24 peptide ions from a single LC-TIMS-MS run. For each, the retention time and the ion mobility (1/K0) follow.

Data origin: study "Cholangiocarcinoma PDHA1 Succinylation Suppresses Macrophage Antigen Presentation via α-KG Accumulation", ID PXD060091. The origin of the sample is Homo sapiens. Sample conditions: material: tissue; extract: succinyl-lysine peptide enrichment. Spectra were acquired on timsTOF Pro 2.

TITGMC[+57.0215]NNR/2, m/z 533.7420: 10.0 min, 1/K0 0.861
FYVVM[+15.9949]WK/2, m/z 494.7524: 39.8 min, 1/K0 0.832
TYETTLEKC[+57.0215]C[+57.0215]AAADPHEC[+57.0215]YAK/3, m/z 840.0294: 19.6 min, 1/K0 1.054
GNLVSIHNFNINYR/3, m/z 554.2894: 38.4 min, 1/K0 0.839
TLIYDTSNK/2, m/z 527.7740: 18.0 min, 1/K0 0.873
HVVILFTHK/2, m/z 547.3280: 20.5 min, 1/K0 0.907
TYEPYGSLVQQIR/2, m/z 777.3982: 40.9 min, 1/K0 1.044
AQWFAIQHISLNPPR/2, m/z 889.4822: 47.4 min, 1/K0 1.161
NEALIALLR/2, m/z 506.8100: 48.7 min, 1/K0 0.883
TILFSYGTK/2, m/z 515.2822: 35.1 min, 1/K0 0.859
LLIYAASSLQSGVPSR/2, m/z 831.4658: 43.4 min, 1/K0 1.105
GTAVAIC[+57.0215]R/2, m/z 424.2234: 12.4 min, 1/K0 0.791
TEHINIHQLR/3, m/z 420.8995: 13.3 min, 1/K0 0.754
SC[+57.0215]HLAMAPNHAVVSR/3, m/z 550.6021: 13.9 min, 1/K0 0.849
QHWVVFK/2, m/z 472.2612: 25.9 min, 1/K0 0.833
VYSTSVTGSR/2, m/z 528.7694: 10.2 min, 1/K0 0.864
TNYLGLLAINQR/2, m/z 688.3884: 49.8 min, 1/K0 1.000
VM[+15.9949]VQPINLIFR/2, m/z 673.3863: 53.1 min, 1/K0 0.968
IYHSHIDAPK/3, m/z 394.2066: 7.7 min, 1/K0 0.774
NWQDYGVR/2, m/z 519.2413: 23.3 min, 1/K0 0.863
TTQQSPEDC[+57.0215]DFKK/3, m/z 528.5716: 8.0 min, 1/K0 0.812
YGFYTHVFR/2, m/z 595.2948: 31.1 min, 1/K0 0.936
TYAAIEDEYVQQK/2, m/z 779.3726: 27.3 min, 1/K0 1.043
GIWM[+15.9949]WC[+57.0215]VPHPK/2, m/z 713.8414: 41.4 min, 1/K0 1.017